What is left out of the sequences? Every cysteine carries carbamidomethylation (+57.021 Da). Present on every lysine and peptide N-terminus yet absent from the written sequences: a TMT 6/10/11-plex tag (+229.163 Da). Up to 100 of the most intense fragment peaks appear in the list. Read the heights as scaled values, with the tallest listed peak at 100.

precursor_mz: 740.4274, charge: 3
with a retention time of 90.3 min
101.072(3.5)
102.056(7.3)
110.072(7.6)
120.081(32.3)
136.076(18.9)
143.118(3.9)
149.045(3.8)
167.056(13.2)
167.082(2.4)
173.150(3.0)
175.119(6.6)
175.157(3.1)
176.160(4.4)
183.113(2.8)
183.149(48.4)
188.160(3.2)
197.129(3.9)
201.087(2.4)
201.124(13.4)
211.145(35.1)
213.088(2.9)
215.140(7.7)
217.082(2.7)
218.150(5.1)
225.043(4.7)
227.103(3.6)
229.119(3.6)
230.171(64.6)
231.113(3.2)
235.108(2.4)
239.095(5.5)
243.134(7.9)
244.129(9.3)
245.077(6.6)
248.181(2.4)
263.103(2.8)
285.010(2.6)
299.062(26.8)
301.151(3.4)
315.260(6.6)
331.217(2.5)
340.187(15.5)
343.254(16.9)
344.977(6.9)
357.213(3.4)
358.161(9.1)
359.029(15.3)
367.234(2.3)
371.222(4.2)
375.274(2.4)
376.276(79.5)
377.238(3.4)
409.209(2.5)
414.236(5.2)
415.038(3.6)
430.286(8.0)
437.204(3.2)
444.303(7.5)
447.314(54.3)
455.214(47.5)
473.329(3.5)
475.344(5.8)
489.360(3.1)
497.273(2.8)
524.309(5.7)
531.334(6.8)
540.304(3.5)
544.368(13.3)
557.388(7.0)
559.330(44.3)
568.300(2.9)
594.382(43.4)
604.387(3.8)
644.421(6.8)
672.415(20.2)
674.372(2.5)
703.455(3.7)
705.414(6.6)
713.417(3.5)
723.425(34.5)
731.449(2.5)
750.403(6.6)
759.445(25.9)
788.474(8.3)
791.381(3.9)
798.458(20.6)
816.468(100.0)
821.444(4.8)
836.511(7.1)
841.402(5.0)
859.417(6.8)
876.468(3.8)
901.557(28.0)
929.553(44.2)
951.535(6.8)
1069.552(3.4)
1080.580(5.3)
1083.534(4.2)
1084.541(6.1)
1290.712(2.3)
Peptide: LSEISGIPLEDIEFAK, 99%
Modified residues: only the fixed ones; Chemical formula: C96[13C]8H169N19[15N]2O31; Precursor error: +4.6 ppm; Bond coverage: 14 of 15; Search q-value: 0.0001; Organism: Mus musculus; Order not fixed by the main ion series: P8-L9
Explained peaks:
  376.276 y1
  447.314 y2
  594.382 y3
  723.425 y4
  836.511 y5
  951.535 y6
  1080.580 y7
  1290.712 y9
  343.254 b1
  430.286 b2
  559.330 b3
  672.415 b4
  759.445 b5
  816.468 b6
  929.553 b7
  705.414 y4-H2O
  798.458 b6-H2O
  315.260 a1
  531.334 a3
  644.421 a4
  731.449 a5
  788.474 a6
  901.557 a7
  183.113 internal IS-H2O
  183.149 internal IP-CO
  201.124 internal IS
  211.145 internal IP
  215.140 internal EI-CO
  217.082 internal SE
  229.119 internal DI
  243.134 internal EI
  245.077 internal ED
  340.187 internal PLE
  358.161 internal LED
  455.214 internal PLED
  568.300 internal PLEDI
  102.056 imm. E
  120.081 imm. F
  230.171 intact tag
Likely also present: FFPEAFDYAELDPAK [z=3] - b2 524.309, y3 544.368, b4 750.403, b5 821.444, b7 1083.534

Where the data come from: The material is from Mus musculus. Sample conditions: material: skeletal muscle. The peptides come from proteins digested with trypsin. The mass spectrometer was Q Exactive HF.